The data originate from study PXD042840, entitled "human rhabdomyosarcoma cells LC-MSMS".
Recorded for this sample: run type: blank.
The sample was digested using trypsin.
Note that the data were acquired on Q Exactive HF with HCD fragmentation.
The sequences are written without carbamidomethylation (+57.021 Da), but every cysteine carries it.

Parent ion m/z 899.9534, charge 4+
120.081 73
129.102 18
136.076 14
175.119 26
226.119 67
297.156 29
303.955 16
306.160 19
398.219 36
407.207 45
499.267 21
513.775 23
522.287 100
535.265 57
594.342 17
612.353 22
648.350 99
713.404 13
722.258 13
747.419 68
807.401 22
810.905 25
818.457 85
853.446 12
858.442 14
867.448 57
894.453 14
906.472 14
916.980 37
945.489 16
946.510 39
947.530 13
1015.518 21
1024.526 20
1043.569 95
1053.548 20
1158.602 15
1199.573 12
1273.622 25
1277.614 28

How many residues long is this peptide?
33 residues.

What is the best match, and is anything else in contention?
LFHTLTVEASTHPDALVGTGFEDDPQAVLQTMR
Posterior probability: 0.99
Runners-up: none in contention

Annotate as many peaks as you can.
  120.081 immonium F
  175.119 y1
  226.119 int(PQ)
  297.156 int(PQA)
  306.160 y2
  398.219 b3
  407.207 y3
  499.267 b4
  513.775 y9-NH3++
  522.287 y9++
  535.265 y4
  594.342 b5-H2O
  612.353 b5
  648.350 y5
  713.404 b6
  747.419 y6
  810.905 b15++
  818.457 y7
  858.442 b16-H2O++
  867.448 b16++
  916.980 b17++
  945.489 b18++
  946.510 y8
  1015.518 b20-H2O++
  1024.526 b20++
  1043.569 y9
  1158.602 y10
  1273.622 y11
  1277.614 b24++

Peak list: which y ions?
y1, y2, y3, y4, y5, y6, y7, y8, y9, y10 and y11.